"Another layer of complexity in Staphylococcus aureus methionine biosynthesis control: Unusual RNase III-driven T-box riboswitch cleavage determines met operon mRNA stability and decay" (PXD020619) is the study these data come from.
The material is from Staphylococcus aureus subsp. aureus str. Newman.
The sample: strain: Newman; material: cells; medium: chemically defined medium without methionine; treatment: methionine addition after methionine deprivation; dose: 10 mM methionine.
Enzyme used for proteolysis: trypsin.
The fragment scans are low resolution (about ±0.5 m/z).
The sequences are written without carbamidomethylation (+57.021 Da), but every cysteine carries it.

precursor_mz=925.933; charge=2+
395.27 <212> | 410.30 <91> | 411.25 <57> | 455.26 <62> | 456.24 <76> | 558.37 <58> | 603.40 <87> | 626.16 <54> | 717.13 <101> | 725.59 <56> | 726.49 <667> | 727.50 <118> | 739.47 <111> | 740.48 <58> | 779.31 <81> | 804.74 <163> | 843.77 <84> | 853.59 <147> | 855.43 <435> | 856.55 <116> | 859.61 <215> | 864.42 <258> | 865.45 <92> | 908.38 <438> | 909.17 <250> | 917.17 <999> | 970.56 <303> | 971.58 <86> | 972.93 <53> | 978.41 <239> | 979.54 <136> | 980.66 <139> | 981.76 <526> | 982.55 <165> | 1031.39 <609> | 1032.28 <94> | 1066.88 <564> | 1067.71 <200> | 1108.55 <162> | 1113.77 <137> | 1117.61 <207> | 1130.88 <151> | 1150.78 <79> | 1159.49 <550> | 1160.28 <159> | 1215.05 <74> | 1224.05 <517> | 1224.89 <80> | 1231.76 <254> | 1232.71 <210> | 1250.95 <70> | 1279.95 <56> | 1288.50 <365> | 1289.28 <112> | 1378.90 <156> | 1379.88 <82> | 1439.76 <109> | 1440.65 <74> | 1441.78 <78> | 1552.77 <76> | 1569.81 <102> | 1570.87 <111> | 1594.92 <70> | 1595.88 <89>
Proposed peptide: QQTDFNFDEPAYLPR[Label:13C(6)15N(4)]
Reliability: 99%
Intensity explained: 44%
Cleavages seen: 10 of 14
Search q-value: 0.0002
Protein match: Uncharacterized protein (NWMN_1663, A0A0H3K928)
Residues: 77-91
Species: Staphylococcus aureus
Order not shown by the fragments: T3-D4, P10-A11, P14-R15
Annotated peaks: parent-H2O++ 917.17, y6 726.49, y7 855.43, y8 970.56, b7-NH3 864.42, y10 1231.76, b8-H2O 978.41, y3 395.27, y10 isotope 1232.71, y9 1117.61, b9-NH3 1108.55, y11 1378.90, y6 isotope 727.50, y7 isotope 856.55, b13 isotope 1570.87, b12-NH3 1439.76, b13 1569.81, b7-NH3 isotope 865.45, b5-NH3 603.40, y8 isotope 971.58, y11 isotope 1379.88, b4-NH3 456.24, b13-NH3 1552.77, b12-NH3 isotope 1440.65, y13 1594.92, b4-H2O 455.26, y4 558.37